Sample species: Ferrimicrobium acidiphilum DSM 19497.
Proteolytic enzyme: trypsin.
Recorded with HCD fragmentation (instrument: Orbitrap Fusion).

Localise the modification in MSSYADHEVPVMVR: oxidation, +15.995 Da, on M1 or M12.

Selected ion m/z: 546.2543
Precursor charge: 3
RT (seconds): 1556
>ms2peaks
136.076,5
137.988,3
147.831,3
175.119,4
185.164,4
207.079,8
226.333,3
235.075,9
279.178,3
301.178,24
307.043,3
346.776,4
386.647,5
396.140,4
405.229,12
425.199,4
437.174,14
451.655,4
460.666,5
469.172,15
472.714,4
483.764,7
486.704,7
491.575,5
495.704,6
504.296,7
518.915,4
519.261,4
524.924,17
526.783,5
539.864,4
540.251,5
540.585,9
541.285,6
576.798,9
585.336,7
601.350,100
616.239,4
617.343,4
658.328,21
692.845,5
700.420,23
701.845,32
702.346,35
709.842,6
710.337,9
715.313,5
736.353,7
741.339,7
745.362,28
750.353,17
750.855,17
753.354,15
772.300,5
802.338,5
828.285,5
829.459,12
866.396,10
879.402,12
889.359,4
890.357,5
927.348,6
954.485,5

M1 bears the modification, and the peptide is M[Oxidation]SSYADHEVPVMVR. y5 at 601.350, y12++ at 701.845 and y13++ at 745.362 can be explained by M1 but not by M12.

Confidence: 0.99
Peaks accounted for: y1 (175.12) | y3 (405.23) | y4 (504.30) | y5 (601.35) | y5++ (301.18) | y6 (700.42) | y7 (829.46) | y8++ (483.76) | y10++ (576.80) | y11++ (658.33) | y12++ (701.85) | y13++ (745.36) | b2 (235.08) | b8++ (469.17) | y12-H2O++ (692.85) | y13-H2O++ (736.35) | a2 (207.08) | prec-CH4SO+++ (524.92) | prec-H2O+++ (540.25) | prec-NH3+++ (540.59) | imm. Y (136.08) | y12++ isotope (702.35)